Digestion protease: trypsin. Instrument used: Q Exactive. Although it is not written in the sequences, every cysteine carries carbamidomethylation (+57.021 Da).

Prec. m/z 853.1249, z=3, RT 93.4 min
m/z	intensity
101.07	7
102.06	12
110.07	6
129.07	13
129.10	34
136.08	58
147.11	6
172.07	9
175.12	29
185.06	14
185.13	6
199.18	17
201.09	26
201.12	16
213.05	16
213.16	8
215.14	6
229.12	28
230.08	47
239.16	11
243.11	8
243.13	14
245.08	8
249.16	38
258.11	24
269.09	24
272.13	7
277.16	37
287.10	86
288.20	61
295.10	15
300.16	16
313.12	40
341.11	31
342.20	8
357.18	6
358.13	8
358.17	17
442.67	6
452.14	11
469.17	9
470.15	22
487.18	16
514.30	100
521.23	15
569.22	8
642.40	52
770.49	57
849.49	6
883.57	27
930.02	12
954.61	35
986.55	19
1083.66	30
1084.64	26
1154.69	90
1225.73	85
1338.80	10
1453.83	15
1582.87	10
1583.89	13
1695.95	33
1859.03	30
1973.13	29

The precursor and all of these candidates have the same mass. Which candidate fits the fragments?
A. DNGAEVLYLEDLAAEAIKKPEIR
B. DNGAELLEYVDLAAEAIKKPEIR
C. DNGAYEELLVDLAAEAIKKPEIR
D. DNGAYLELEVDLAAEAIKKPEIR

The peptide is DNGAEVLYLEDLAAEAIKKPEIR (A).

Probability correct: 99%
Annotation: int. GA-CO = 101.07 | imm(E) = 102.06 | int. GA = 129.07 | imm(Y) = 136.08 | int. NG = 172.07 | y1 = 175.12 | int. LA = 185.13 | int. AE = 201.09 | int. EV-CO = 201.12 | b2-NH3 = 213.05 | int. VL = 213.16 | int. LE-CO = 215.14 | int. EV = 229.12 | b2 = 230.08 | int. NGA = 243.11 | int. LE = 243.13 | int. ED = 245.08 | int. LY-CO = 249.16 | int. GAE = 258.11 | b3-H2O = 269.09 | int. AAE = 272.13 | int. LY = 277.16 | b3 = 287.10 | y2 = 288.20 | int. AEV = 300.16 | b4-NH3 = 341.11 | int. EVL = 342.20 | int. GAEV = 357.18 | b4 = 358.13 | b5-H2O = 469.17 | b5-NH3 = 470.15 | b5 = 487.18 | y4 = 514.30 | int. YLED = 521.23 | b6-NH3 = 569.22 | y5 = 642.40 | y6 = 770.49 | y7 = 883.57 | y16++ = 930.02 | y8 = 954.61 | y17++ = 986.55 | y9 = 1083.66 | y10 = 1154.69 | y11 = 1225.73 | y13 = 1453.83 | y16 = 1859.03